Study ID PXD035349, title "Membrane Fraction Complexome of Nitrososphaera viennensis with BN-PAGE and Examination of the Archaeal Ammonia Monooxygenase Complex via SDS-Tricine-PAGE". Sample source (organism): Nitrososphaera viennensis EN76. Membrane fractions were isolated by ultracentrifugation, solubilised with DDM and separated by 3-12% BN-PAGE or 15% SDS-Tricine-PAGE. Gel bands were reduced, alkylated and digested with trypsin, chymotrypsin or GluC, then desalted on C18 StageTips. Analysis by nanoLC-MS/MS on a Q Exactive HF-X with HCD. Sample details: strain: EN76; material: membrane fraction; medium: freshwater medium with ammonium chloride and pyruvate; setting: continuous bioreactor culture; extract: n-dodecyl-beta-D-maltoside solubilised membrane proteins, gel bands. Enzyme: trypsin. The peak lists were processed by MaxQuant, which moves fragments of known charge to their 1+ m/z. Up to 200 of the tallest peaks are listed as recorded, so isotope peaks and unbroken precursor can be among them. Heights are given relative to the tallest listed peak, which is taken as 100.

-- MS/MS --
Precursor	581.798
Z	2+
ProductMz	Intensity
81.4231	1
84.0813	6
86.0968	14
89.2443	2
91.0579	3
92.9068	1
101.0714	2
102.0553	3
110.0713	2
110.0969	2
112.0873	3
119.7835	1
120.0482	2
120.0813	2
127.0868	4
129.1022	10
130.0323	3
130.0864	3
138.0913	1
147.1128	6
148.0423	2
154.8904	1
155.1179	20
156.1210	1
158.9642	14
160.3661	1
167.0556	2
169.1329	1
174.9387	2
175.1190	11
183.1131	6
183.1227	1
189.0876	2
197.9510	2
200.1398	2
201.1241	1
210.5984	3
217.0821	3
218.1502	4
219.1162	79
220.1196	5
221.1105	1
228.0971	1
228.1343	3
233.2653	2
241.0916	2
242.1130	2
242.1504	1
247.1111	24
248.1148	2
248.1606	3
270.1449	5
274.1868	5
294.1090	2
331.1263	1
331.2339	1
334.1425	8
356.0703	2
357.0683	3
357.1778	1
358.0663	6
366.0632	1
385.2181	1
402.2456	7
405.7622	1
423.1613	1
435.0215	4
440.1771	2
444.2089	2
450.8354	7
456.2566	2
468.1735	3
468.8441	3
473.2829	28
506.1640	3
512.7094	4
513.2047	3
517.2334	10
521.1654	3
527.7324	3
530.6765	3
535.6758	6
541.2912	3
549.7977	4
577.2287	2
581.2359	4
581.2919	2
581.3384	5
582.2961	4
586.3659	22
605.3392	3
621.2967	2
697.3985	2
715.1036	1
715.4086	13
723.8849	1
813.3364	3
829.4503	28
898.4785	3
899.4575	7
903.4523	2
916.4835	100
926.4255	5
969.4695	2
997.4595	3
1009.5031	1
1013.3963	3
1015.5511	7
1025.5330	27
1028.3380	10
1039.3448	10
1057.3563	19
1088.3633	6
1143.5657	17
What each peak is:
mz,ion
175.1190,y1+
274.1868,y2+
402.2456,y3+
473.2829,y4+
586.3659,y5+
715.4086,y6+
829.4503,y7+
916.4835,y8+
1015.5511,y9+
247.1111,b2+
334.1425,b3+
577.2287,b5+
385.2181,y3-NH3+
456.2566,y4-NH3+
697.3985,y6-H2O+
898.4785,y8-H2O+
899.4575,y8-NH3+
183.1131,b2-CH4SO+
270.1449,b3-CH4SO+
120.0482,a1+
219.1162,a2+
549.7977,p-CH4SO++
200.1398,internal QV-CO
228.1343,internal QV
331.1263,internal SNE
357.1778,internal NEI
444.2089,internal SNEI
86.0968,Imm-L/I
101.0714,Imm-Q
102.0553,Imm-E
112.0873,Imm-R-NH3
220.1196,a2+ 13C
248.1148,b2+ 13C
Peptide call: M(+15.99)VSNEIAQVR
Confidence: almost certain, 99%
Next best: n/a
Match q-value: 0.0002 | Protein: Putative SNF7 protein (NVIE_008280, A0A060HNA5) | Location: 80-89 | Taxon: Nitrososphaera viennensis